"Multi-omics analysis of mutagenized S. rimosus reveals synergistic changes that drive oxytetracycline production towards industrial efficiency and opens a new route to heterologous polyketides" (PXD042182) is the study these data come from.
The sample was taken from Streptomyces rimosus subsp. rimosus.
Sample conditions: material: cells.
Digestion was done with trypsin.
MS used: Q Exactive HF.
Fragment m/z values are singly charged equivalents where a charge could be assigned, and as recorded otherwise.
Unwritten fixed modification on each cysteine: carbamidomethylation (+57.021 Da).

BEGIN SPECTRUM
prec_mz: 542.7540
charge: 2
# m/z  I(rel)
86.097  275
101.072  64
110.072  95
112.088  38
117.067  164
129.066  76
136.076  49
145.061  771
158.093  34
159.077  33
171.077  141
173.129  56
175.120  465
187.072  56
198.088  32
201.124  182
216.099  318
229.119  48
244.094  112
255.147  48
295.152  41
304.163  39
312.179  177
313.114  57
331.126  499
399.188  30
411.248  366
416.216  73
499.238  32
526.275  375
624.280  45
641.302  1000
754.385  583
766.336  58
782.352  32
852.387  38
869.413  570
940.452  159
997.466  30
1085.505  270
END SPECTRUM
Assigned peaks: imm L/I at 86.10; int(GA-CO) at 101.07; imm H at 110.07; imm R-NH3 at 112.09; a2 at 117.07; int(GA) at 129.07; b2 at 145.06; y1-NH3 at 158.09; int(AD-CO) at 159.08; y1 at 175.12; int(AD) at 187.07; b3-H2O at 198.09; int(DI-CO) at 201.12; b3 at 216.10; int(DI) at 229.12; int(GAD) at 244.09; y2-NH3 at 295.15; y2 at 312.18; b4-H2O at 313.11; b4 at 331.13; y3 at 411.25; y9^2+ at 499.24; y4 at 526.28; y5-NH3 at 624.28; y5 at 641.30; y6 at 754.39; y7-NH3 at 852.39; y7 at 869.41; y8 at 940.45; y9 at 997.47
Putative IDs:
1) SGADIDDVHR (high, 99%)
Theoretical neutral mass: 1083.4945 Da
Precursor mass error: -1.0 ppm
Bond coverage: 9 of 9
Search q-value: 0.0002
Observed mass: 1083.493 Da
Order not shown by the fragments: none